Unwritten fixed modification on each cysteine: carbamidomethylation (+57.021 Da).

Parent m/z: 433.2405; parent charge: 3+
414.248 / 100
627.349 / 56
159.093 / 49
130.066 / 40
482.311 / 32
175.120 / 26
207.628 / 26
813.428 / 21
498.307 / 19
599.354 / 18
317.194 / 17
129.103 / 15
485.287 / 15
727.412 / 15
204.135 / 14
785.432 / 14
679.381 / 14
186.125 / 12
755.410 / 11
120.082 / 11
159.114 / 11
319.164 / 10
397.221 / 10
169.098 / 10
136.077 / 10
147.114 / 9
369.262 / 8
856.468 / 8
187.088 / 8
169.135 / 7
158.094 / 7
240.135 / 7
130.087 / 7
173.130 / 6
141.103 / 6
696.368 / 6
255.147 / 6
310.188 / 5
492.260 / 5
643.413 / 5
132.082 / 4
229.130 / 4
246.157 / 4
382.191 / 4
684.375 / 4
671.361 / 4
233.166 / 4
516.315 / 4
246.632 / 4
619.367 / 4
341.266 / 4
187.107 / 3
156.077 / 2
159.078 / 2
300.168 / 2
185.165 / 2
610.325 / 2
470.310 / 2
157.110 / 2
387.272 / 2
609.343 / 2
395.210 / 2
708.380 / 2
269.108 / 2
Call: RLVEEWAPAAR - confident
Chemical formula: C58H92N18O16 | Monoisotopic mass: 1296.6939 Da | Precursor mass error: +4.5 ppm | Cleavages seen: 8 of 10 | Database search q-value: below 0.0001 | Residues the ladder does not order: R1-V3
Ions assigned: {"414.248": "y4", "627.349": "b5", "159.093": "immonium W", "175.120": "y1", "207.628": "y4++", "813.428": "b6", "498.307": "b4", "599.354": "a5", "317.194": "y3", "485.287": "y5", "785.432": "a6", "397.221": "y4-NH3", "169.098": "int(AP)", "369.262": "b3", "158.094": "y1-NH3", "240.135": "int(APA)", "141.103": "int(AP-CO)", "229.130": "y2-NH3", "246.157": "y2", "671.361": "y6", "341.266": "a3", "300.168": "y3-NH3", "610.325": "b5-NH3", "470.310": "a4", "157.110": "y1-H2O", "609.343": "b5-H2O"}

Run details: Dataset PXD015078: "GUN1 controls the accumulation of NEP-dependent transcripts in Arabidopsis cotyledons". This one is from Arabidopsis thaliana. Sample conditions: strain: Col-0; genotype: wild type; material: seedlings (cotyledons); treatment: lincomycin; time: 6 days after sowing; extract: soluble protein fraction. The protein sample was treated with trypsin for digestion. The mass spectrometer was Q Exactive.